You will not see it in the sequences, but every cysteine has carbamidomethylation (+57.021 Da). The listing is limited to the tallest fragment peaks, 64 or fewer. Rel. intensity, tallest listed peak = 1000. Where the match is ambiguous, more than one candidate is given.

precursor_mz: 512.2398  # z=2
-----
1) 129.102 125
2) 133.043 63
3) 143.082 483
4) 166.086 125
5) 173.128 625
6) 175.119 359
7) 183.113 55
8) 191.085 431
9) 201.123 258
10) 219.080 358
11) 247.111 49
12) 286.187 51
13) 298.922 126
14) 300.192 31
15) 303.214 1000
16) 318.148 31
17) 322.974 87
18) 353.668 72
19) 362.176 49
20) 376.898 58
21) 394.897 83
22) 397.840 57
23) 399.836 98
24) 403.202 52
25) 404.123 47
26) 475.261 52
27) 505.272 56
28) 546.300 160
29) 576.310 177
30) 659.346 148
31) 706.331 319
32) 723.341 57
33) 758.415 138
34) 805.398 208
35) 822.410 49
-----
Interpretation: SMVCAGDKR
Assignment confidence: 0.99
Chemical formula: C39H70N14O14S2 | Theoretical neutral mass: 1022.4637 Da | Cleavages seen: 6 of 8 | Source protein: Kallikrein i (Klk6, A0A1R3UDT9) | Position in protein: 195-203 | Protein's organism: Rattus norvegicus
Interpreted peaks:
imm. C(cam)	133.043
y1	175.119
a2	191.085
b2	219.080
y2-NH3	286.187
y2	303.214
b3	318.148
y6++	353.668
y7++	403.202
CAGD internal	404.123
y4	475.261
y5	546.300
y6	706.331
y7	805.398

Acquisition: In terms of species, the sample is from Rattus norvegicus. Recorded for this sample: method: nanoLC-MS/MS, data-dependent acquisition, label-free. Proteolysis was carried out with trypsin.